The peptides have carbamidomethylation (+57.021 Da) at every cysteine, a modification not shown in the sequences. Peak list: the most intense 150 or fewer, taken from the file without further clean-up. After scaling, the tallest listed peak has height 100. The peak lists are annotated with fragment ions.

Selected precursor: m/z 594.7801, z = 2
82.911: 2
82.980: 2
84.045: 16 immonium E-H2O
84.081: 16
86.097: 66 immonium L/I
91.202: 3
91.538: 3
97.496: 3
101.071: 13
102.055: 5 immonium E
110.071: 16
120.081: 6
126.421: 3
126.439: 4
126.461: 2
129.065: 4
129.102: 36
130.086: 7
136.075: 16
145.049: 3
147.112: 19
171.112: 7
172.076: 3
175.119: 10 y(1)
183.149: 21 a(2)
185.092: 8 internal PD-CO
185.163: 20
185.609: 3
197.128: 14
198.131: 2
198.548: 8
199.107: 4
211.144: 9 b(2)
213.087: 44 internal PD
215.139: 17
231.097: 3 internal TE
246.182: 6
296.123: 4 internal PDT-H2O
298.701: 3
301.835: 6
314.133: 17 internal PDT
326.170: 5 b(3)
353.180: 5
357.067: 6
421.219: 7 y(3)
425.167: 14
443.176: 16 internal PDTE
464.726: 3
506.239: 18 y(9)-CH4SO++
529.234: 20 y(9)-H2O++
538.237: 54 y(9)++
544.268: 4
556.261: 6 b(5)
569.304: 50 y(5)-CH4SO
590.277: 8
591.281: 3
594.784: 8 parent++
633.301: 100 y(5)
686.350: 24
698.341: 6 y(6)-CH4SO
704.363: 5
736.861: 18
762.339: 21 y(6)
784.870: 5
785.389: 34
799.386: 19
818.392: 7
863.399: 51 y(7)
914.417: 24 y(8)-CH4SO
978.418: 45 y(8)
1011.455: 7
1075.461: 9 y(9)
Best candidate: LPDTEPDM(ox)VR (99%)
Mods: oxidation on M8
Molecular formula: C49H81N13O19S
Precursor mass error: -3.0 ppm
Cleavages seen: 7 of 9
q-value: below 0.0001
Organism: Sordaria macrospora
Measured neutral mass: 1187.546 Da
Residues the ladder does not order: P6-D7, M8-V9

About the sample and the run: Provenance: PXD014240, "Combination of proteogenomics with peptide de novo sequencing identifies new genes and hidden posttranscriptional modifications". Organism of origin: Sordaria macrospora. Experimental condition: strain: R19027 (wild type); genotype: wild type; genome: PRJNA391581; material: mycelium; time: 7 days; medium: BMM liquid medium; method: trypsin digestion, pH 8. Proteins were digested with trypsin.